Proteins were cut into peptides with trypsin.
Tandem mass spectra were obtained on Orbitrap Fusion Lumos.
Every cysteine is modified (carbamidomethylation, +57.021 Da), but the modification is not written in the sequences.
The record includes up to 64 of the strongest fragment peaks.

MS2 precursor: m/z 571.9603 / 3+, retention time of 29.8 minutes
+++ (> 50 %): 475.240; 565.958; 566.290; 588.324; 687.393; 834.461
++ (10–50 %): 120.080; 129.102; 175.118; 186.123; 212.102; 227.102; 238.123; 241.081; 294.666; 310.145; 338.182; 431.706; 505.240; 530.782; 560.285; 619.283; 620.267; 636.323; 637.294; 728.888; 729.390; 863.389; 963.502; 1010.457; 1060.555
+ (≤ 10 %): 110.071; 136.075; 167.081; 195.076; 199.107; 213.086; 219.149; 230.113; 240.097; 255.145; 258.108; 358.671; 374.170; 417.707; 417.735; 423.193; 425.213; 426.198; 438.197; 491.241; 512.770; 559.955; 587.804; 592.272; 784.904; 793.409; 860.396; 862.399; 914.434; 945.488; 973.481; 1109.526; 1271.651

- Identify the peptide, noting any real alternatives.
    QEGKPNPEFVLHYR 0.99

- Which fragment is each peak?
  834.461 = y6, 588.324 = y4, 566.290 = prec-NH3+++, 475.240 = y3, 565.958 = prec-H2O+++, 687.393 = y5, 1060.555 = y8, 530.782 = y8++, 212.102 = internal PN, 120.080 = imm(F), 863.389 = b8-NH3, 636.323 = y10++, 637.294 = b6-NH3, 186.123 = internal GK, 431.706 = b8-H2O++, 338.182 = y2, 1010.457 = b9-NH3, 227.102 = internal PE, 963.502 = y7, 175.118 = y1, 505.240 = b9-H2O++, 729.390 = y12++ isotope, 728.888 = y12++, 294.666 = y4++, 238.123 = y3++, 241.081 = b2-NH3, 1271.651 = y10, 199.107 = internal PE-CO, 374.170 = internal PEF, 230.113 = a2, 425.213 = b4-H2O, 240.097 = b2-H2O, 417.735 = y6++, 1109.526 = b10-NH3, 426.198 = b4-NH3, 110.071 = imm(H), 587.804 = y9++, 258.108 = b2, 438.197 = internal PNPE, 793.409 = y13++, 945.488 = y7-H2O, 862.399 = b8-H2O, 136.075 = imm(Y)

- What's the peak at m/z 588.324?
  At m/z 588.324 the ion is y4, which denotes the last 4 residues (LHYR), charge 1+.